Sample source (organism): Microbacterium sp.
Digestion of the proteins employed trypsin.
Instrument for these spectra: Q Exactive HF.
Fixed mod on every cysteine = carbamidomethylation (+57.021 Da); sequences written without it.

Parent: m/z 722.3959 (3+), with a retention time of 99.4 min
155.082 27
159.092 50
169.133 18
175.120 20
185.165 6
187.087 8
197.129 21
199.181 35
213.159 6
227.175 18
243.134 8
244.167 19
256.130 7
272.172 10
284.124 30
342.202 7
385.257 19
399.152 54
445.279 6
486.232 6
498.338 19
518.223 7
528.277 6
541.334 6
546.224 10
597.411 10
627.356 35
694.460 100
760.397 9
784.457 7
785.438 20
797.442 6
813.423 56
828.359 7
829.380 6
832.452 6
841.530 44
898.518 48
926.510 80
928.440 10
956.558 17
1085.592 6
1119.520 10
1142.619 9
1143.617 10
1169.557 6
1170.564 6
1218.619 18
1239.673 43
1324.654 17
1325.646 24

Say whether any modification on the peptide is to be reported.
Modifications to report: none.

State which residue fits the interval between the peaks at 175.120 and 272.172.
The residue matching the gap of 97.052 is proline (P), residue mass 97.053.

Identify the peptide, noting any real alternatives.
RLEEVWLPGEDFPVILPR - firm

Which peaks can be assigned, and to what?
175.120 is y1, 272.172 is y2, 385.257 is y3, 498.338 is y4, 597.411 is y5, 694.460 is y6, 841.530 is y7, 956.558 is y8, 1085.592 is y9, 1142.619 is y10, 1239.673 is y11, 528.277 is b4, 813.423 is b6, 926.510 is b7, 1324.654 is b11, 256.130 is b4-NH3++, 898.518 is a7, 155.082 is internal PG, 169.133 is internal PV-CO, 185.165 is internal VI-CO, 197.129 is internal PV, 199.181 is internal IL-CO, 213.159 is internal VI, 227.175 is internal IL, 243.134 is internal LE, 284.124 is internal PGE, 399.152 is internal PGED, 159.092 is imm W, 1143.617 is y10 M+1

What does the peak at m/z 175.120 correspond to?
The m/z 175.120 peak is y1, meaning the last residue (R), charge 1+.

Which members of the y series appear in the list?
y1, y2, y3, y4, y5, y6, y7, y8, y9, y10 and y11.